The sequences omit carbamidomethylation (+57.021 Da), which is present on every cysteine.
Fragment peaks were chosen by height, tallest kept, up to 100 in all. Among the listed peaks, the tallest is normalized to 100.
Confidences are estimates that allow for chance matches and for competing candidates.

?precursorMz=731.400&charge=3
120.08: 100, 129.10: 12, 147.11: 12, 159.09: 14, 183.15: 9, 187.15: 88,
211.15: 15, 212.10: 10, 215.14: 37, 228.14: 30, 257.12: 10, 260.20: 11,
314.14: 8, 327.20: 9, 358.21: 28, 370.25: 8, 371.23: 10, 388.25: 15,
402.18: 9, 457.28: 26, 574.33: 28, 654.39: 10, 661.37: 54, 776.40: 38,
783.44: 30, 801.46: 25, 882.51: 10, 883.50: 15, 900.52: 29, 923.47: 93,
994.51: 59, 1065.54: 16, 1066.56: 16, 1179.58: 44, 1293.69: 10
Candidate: TLQTPLFVINAAFDSWQIK
Conf.: firm, 99%
Theoretical neutral mass: 2191.1677 Da
Intensity explained: 94%
Backbone bonds with an ion: 14 of 18
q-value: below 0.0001
Neutral mass: 2191.178 Da
What each peak is:
y1 147.11
y2 260.20
y3 388.25
y4 574.33
y5 661.37
y6 776.40
y7 923.47
y8 994.51
y9 1065.54
y10 1179.58
b2 215.14
b6 654.39
b7 801.46
b8 900.52
y1-H2O 129.10
y3-H2O 370.25
y3-NH3 371.23
b7-H2O 783.44
b8-H2O 882.51
b8-NH3 883.50
a2 187.15
internal PL-CO 183.15
internal PL 211.15
internal IN 228.14
internal NAA 257.12
internal VIN 327.20
internal PLF 358.21
internal PLFV 457.28
immonium F 120.08
immonium W 159.09

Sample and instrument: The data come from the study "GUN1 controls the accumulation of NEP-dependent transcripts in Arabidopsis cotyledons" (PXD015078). The sample originates from Arabidopsis thaliana. Recorded for this sample: strain: Col-0; genotype: wild type; material: seedlings (cotyledons); treatment: lincomycin; time: 6 days after sowing; extract: soluble protein fraction. Digest: trypsin. Acquired on Q Exactive.